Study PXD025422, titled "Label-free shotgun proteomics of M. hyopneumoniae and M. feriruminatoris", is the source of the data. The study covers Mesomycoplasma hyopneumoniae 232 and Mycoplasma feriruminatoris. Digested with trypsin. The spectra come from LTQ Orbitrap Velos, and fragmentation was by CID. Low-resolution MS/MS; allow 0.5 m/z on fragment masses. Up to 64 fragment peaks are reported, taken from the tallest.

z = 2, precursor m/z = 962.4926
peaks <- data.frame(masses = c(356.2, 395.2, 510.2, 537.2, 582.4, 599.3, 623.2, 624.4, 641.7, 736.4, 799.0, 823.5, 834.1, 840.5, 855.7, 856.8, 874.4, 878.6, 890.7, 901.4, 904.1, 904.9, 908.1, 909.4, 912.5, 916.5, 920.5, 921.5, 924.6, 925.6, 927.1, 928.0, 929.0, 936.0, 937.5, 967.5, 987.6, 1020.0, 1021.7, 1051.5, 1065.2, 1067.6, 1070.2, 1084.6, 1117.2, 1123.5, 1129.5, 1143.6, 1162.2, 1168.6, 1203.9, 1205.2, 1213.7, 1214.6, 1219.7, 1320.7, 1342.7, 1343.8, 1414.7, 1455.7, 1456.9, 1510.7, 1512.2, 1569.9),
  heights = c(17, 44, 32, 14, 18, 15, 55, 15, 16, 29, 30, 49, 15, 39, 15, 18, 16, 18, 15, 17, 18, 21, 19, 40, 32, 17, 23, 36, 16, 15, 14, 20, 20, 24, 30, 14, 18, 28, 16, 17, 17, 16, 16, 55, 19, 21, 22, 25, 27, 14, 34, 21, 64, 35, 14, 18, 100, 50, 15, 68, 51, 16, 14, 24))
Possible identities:
1. LNQIIEEFNSIIDYGR [99%]
Modifications: none; Formula: C86H134N22O28; Monoisotopic mass: 1922.9738 Da; Bonds covered: 11 of 15; Neutral mass: 1922.971 Da; Residues the ladder does not order: L1-Q3, Y14-R16
Ions assigned: 356.2 (b3); 395.2 (y3); 510.2 (y4); 582.4 (b5); 623.2 (y5); 624.4 (y5 isotope); 736.4 (y6); 823.5 (y7); 840.5 (b7); 920.5 (y8-NH3); 937.5 (y8); 987.6 (b8); 1067.6 (y9-NH3); 1084.6 (y9); 1213.7 (y10); 1214.6 (y10 isotope); 1342.7 (y11); 1343.8 (y11 isotope); 1414.7 (b12); 1455.7 (y12); 1456.9 (y12 isotope)